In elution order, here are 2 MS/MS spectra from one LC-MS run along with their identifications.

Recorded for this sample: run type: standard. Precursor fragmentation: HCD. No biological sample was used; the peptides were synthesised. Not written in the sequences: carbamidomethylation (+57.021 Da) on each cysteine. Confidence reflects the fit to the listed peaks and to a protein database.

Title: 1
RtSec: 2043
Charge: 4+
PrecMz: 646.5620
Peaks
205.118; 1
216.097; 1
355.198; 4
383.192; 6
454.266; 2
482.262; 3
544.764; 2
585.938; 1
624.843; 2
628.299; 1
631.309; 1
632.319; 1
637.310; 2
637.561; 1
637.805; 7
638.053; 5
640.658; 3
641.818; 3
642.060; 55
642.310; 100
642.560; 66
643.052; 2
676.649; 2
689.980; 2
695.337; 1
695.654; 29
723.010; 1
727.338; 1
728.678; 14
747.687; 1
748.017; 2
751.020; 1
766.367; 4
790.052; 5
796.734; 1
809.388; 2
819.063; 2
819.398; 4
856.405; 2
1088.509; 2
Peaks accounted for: 695.337 (y11^2), 809.388 (y13^2 +NN), 676.649 (y16^3 +SWH), 695.654 (y17^3 +G), 728.678 (y18^3 +V), 766.367 (y19^3 +L), 790.052 (y20^3 +A), 819.063 (y21^3 +S), 216.097 (b2 +QS), 585.938 (b16^3), 383.192 (b4-17), 482.262 (b5-17), 642.060 (precursor-18^4), 642.310 (precursor-17^4), 642.560 (precursor-17^4 iso1), 819.398 (y21^3 iso1)
Peptide: QSALVGSWHNNGFYGHYRSQFK [0.90]
Molecular formula: C118H163N35O32; Cleavages seen: 9 of 21; Measured neutral mass: 2582.219 Da; Residues whose order the peaks leave open: S7-H9, G12-H16, Y17-K22

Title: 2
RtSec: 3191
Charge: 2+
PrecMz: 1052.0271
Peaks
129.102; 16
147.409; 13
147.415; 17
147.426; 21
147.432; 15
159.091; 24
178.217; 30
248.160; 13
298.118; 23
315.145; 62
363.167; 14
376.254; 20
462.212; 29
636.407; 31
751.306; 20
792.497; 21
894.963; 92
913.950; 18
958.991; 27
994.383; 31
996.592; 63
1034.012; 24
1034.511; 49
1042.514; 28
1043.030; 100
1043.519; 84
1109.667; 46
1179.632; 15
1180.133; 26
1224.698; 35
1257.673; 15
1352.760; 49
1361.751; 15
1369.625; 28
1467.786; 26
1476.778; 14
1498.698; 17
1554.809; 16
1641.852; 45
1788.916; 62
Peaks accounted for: 248.160 (y2 +TK), 376.254 (y3 +K), 636.407 (y5 +FL), 792.497 (y7 +GV), 996.592 (y9 +GF), 1109.667 (y10 +I), 1224.698 (y11 +D), 1352.760 (y13 +GA), 1467.786 (y14 +D), 1554.809 (y15 +S), 1641.852 (y16 +S), 1788.916 (y17 +F), 894.963 (y17^2), 958.991 (y18^2 +Q), 315.145 (b2 +WQ), 462.212 (b3 +F), 751.306 (b6 +SSD), 994.383 (b9 +GAD), 129.102 (y1-18), 298.118 (b2-17), 1043.030 (precursor-18^2), 1043.519 (precursor-17^2), 363.167 (internal QFS), 159.091 (imm(W))
Peptide: WQFSSDGADIGFGVFLKTK [0.99]
Molecular formula: C99H143N23O28; Cleavages seen: 13 of 18; Measured neutral mass: 2102.040 Da; Residues whose order the peaks leave open: G7-A8, G11-F12, G13-V14, F15-L16, T18-K19